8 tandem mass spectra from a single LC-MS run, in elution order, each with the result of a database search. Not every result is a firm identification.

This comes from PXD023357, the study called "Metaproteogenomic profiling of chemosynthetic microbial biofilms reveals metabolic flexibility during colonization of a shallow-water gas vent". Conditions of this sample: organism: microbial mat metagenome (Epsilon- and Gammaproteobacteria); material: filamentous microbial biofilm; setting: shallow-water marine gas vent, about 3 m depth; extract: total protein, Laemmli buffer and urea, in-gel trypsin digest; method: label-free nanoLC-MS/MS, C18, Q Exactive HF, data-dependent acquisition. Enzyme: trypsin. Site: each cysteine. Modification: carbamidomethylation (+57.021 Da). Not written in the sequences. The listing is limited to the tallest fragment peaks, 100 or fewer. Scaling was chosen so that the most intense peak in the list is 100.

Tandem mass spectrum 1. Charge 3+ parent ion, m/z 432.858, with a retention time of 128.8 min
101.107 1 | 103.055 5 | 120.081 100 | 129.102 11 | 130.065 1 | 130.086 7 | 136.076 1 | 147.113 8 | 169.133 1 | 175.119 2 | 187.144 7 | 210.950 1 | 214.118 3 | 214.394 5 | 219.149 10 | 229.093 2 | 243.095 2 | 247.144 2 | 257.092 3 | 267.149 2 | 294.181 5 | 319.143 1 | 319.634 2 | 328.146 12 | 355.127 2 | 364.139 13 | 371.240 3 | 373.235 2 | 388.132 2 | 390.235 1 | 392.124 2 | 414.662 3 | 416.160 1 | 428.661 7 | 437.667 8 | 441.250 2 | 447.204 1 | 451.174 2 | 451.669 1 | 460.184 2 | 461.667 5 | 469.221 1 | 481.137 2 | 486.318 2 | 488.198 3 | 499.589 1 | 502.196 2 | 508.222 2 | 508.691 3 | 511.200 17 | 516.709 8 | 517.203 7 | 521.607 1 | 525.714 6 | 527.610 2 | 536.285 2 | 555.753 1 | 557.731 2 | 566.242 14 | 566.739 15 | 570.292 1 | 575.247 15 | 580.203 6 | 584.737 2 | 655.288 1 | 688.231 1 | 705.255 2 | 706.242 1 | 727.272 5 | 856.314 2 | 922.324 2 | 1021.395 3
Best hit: FVNNVDEFFK plus a calcium ion in place of two protons (+37.947 Da), site not determined
Conf.: 0.90
Runners-up: none
Marked peaks: K immonium 101.11 | F immonium 120.08 | y1-H2O 129.10 | y1-NH3 130.09 | y1 147.11 | VN internal 214.12 | a2 219.15 | NN internal 229.09 | b2 247.14 | y2 294.18 | y3 441.25 | NNVD(+37.95) internal 481.14 | y8-H2O++ 516.71 | y8-NH3++ 517.20 | y8++ 525.71 | y9-H2O++ 566.24 | y9-NH3++ 566.74 | y4 570.29 | y9++ 575.25 | y5-H2O 705.26 | y5-NH3 706.24 | b6 727.27 | b7 856.31

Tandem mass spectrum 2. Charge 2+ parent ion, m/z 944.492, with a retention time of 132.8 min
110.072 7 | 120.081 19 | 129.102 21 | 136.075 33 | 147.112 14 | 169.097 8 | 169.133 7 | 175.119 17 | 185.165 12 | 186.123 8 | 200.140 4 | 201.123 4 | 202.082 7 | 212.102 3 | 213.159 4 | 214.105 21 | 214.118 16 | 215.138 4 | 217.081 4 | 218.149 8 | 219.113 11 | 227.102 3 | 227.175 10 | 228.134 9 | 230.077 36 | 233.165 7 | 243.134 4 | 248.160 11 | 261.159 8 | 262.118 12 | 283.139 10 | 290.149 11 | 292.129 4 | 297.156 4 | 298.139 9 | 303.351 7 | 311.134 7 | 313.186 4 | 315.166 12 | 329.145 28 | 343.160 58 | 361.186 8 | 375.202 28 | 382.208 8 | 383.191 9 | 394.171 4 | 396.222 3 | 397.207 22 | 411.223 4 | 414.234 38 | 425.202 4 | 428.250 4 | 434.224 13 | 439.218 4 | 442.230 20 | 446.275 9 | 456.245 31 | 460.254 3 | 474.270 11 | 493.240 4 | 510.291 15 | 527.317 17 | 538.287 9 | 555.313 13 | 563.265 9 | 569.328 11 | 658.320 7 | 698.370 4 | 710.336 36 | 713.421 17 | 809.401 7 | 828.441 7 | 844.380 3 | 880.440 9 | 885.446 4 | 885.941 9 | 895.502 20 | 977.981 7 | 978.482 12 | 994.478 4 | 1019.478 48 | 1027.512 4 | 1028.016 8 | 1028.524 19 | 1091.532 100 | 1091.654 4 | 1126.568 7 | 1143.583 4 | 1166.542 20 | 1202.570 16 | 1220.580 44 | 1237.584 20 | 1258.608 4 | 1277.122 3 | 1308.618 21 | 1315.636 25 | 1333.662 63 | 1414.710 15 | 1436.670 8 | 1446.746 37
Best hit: VNN(+0.98)IIIEPNAVFEGETK
Conf.: 0.85
Runners-up: VN(+0.98)NIIIEPNAVFEGETK (confidence 0.15)
The peaks do not settle the modification site.
Theoretical neutral mass: 1886.9626 Da | Explained intensity: 49% | Backbone bonds with an ion: 14 of 16 | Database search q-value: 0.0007
Marked peaks (first sequence): F immonium 120.08 | y1-H2O 129.10 | y1 147.11 | a2 186.12 | b2 214.12 | y2 248.16 | PNA internal 283.14 | b3-H2O 311.13 | b3 329.15 | NN(+0.98)I internal 343.16 | PNAV internal 382.21 | a4 414.23 | b4-NH3 425.20 | y4 434.22 | b4 442.23 | NN(+0.98)II internal 456.25 | a5 527.32 | b5-NH3 538.29 | b5 555.31 | y5 563.27 | PNAVFE internal 658.32 | y6 710.34 | y7 809.40 | y8 880.44 | y16-H2O++ 885.94 | y9 994.48 | y10 1091.53 | y11-H2O 1202.57 | y11 1220.58 | y12 1333.66 | y13 1446.75

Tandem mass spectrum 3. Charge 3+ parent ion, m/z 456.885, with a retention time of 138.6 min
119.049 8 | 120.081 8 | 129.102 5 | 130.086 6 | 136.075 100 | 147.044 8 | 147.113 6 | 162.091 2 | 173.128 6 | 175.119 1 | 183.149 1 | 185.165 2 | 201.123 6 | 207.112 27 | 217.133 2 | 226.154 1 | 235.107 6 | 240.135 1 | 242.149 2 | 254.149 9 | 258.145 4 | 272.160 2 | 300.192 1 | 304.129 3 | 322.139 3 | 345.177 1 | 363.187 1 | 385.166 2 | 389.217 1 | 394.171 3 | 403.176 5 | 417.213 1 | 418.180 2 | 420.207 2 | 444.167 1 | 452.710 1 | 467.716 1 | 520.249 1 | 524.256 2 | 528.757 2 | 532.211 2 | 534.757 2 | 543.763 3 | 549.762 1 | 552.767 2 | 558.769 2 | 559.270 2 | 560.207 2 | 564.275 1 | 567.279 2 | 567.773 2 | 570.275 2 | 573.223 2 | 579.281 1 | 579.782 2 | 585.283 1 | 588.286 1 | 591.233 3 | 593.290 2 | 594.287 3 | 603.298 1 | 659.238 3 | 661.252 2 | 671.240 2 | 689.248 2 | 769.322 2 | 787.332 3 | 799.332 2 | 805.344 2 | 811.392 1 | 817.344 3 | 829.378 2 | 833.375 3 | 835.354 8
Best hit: YASLVPFFGSEK plus an aluminium ion in place of three protons (+23.958 Da), site not determined
Conf.: 0.90
Runners-up: none
Marked peaks: F immonium 120.08 | y1-H2O 129.10 | y1-NH3 130.09 | Y immonium 136.08 | y1 147.11 | SL-CO internal 173.13 | SL internal 201.12 | a2 207.11 | b2 235.11 | ASL-H2O internal 254.15 | ASL internal 272.16 | SLV internal 300.19 | b3-H2O 304.13 | b3 322.14 | b4-H2O 417.21 | y7++ 418.18 | y4 444.17 | y8++ 467.72 | y9++ 524.26 | y10-H2O++ 558.77 | y10-H2O++ iso1 559.27 | y10++ 567.77 | y5-H2O 573.22 | y5 591.23 | y11-H2O++ 594.29 | PFFGSE(+23.96) internal 689.25 | y7-H2O 817.34 | y7 835.35

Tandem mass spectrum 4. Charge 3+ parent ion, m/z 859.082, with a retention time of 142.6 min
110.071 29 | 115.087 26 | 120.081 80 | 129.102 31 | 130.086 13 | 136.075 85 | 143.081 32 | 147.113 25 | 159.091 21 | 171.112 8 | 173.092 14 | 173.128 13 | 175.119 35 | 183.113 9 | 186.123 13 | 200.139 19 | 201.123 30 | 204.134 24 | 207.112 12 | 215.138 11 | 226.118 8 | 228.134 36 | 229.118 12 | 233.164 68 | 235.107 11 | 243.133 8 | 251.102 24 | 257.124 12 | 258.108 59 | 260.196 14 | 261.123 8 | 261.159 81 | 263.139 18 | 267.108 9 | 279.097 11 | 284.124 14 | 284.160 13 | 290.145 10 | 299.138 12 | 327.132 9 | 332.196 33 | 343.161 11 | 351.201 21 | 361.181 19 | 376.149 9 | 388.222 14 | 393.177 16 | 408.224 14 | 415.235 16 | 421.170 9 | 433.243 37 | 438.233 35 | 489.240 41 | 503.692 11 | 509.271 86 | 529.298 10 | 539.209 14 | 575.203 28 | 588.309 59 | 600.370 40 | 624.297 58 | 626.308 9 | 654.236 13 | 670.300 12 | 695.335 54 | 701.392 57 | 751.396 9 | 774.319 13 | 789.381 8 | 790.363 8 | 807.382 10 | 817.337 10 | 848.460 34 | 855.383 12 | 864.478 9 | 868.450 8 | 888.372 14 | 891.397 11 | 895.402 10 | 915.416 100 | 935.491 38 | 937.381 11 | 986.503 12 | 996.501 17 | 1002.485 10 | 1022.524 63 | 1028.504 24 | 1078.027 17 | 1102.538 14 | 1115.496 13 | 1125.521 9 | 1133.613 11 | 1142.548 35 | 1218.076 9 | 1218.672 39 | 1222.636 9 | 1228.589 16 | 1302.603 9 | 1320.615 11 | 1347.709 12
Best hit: AADYYYTGWHEPGSILEITFNK
Conf.: 0.90
Runners-up: none
Theoretical neutral mass: 2574.2067 Da | Explained intensity: 28% | Backbone bonds with an ion: 11 of 21
Marked peaks: H immonium 110.07 | a2 115.09 | F immonium 120.08 | y1-H2O 129.10 | y1-NH3 130.09 | Y immonium 136.08 | b2 143.08 | y1 147.11 | W immonium 159.09 | b3 258.11 | EPG internal 284.12 | a4 393.18 | y3 408.22 | b4 421.17 | y4 509.27 | y6 751.40 | y7 864.48 | y17++ 996.50 | y18++ 1078.03 | y11 1218.67 | y12 1347.71

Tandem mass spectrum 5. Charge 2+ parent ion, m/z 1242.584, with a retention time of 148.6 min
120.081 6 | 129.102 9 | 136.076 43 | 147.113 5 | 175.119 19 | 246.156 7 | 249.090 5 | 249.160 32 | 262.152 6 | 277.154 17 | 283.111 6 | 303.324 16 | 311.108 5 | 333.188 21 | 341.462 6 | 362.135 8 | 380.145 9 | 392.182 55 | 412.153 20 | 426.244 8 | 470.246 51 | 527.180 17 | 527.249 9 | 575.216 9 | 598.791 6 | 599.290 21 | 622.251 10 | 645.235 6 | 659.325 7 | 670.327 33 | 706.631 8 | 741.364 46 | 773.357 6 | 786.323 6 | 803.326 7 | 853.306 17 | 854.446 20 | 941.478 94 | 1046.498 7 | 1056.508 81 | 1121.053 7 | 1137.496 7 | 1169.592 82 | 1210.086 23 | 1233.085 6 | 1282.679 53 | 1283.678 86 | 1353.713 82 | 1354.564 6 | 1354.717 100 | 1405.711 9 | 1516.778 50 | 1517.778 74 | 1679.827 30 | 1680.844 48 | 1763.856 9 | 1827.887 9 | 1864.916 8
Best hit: YIDYTM(+15.99)YYALLDSLAAEHSAR selected as M+2
Conf.: 0.99
Runners-up: none
Theoretical neutral mass: 2481.1522 Da | Explained intensity: 85% | Backbone bonds with an ion: 17 of 20 | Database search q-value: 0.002
Marked peaks: Y immonium 136.08 | y1 175.12 | y2 246.16 | TM(+15.99) internal 249.09 | a2 249.16 | b2 277.15 | M(+15.99)Y-CO internal 283.11 | M(+15.99)Y internal 311.11 | y3 333.19 | DYT-H2O internal 362.14 | DYT internal 380.15 | b3 392.18 | YTM(+15.99) internal 412.15 | y4 470.25 | DYTM(+15.99) internal 527.18 | YTM(+15.99)Y internal 575.22 | y5 599.29 | y6 670.33 | y7 741.36 | b6 803.33 | y8 854.45 | y9 941.48 | y10 1056.51 | y11 1169.59 | y12 1282.68 | y12 iso1 1283.68 | y13 1353.71 | y13 iso1 1354.72 | y14 1516.78 | y14 iso1 1517.78 | y15 1679.83 | y15 iso1 1680.84

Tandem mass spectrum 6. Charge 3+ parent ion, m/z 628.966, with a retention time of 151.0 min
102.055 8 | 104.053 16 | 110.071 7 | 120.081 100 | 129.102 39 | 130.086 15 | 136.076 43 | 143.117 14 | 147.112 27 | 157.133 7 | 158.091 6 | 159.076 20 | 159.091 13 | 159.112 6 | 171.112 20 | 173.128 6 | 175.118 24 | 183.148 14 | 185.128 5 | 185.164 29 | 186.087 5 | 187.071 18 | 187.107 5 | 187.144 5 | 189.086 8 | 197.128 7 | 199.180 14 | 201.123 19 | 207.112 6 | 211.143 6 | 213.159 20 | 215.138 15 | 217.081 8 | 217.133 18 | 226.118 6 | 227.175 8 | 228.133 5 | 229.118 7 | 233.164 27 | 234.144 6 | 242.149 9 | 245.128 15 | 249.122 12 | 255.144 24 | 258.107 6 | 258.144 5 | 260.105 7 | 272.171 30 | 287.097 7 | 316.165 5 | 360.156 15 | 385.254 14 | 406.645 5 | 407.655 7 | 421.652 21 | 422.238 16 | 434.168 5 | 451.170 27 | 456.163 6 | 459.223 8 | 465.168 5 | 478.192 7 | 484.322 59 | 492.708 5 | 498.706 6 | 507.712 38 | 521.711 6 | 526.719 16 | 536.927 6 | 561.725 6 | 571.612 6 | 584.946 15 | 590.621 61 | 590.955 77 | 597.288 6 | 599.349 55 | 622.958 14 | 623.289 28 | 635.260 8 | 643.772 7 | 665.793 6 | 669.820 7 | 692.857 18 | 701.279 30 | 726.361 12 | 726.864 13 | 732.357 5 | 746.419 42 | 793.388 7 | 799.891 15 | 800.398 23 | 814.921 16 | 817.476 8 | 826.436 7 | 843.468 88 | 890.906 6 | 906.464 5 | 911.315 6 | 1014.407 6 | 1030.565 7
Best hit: DGNFIEQSLPFDVIPR, carrying a calcium ion in place of two protons (+37.947 Da) at an undetermined site
Conf.: 0.90
Runners-up: none
Marked peaks: F immonium 120.08 | y1-NH3 158.09 | y1 175.12 | y2-NH3 255.14 | y2 272.17 | b3 287.10 | PFD internal 360.16 | y3 385.25 | y7++ 422.24 | b4 434.17 | PFDV internal 459.22 | y4 484.32 | y14+++ 571.61 | y15+++ 590.62 | y15+++ iso1 590.96 | y5 599.35 | parent-H2O+++ 622.96 | parent-NH3+++ 623.29 | y11++ 669.82 | y12++ 726.36 | y12++ iso1 726.86 | y6 746.42 | y13++ 799.89 | y13++ iso1 800.40 | y7-NH3 826.44 | y7 843.47 | b8-H2O 911.32

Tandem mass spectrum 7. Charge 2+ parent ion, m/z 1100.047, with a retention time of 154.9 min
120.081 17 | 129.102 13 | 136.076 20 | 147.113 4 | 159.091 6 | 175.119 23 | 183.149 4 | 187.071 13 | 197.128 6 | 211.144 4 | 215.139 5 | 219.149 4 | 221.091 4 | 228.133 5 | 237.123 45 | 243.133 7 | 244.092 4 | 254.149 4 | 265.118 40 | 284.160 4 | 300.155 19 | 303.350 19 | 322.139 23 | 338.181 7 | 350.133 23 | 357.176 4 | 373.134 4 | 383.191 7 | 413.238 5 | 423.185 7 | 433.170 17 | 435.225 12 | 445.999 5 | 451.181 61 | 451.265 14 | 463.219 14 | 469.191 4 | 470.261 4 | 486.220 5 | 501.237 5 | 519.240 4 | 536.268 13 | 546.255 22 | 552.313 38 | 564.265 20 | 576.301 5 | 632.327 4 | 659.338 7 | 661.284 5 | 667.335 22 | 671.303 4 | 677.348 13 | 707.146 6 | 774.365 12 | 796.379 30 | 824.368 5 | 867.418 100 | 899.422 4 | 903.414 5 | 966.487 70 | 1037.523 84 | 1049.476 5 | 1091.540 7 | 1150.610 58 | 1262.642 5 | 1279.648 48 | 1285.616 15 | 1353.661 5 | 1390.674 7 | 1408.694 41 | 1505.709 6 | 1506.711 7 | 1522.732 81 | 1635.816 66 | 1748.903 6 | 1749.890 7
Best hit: no confident match

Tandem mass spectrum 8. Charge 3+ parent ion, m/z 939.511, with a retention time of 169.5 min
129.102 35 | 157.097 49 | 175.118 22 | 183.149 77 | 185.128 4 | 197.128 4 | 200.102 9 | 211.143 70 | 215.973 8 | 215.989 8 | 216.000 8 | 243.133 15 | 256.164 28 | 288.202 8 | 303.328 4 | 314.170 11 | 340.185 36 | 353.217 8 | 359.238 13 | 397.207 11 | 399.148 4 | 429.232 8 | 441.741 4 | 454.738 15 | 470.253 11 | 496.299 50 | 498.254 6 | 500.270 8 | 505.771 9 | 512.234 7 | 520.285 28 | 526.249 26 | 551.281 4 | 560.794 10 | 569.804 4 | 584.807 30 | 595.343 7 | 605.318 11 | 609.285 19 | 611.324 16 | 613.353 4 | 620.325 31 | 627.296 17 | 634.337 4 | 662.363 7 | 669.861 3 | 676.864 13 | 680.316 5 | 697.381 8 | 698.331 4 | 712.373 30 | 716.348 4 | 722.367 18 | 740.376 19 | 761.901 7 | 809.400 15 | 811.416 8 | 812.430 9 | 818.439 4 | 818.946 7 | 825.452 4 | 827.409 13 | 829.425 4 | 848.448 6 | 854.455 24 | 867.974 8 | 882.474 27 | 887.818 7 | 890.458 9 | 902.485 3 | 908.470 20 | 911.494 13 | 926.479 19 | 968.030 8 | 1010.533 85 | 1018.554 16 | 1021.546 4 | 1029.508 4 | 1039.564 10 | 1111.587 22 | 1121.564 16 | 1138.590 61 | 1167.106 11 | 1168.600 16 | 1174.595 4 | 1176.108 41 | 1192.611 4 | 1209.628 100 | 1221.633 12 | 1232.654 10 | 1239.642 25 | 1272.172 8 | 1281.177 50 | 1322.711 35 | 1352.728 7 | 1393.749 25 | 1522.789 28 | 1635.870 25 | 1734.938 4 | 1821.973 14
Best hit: no peptide assigned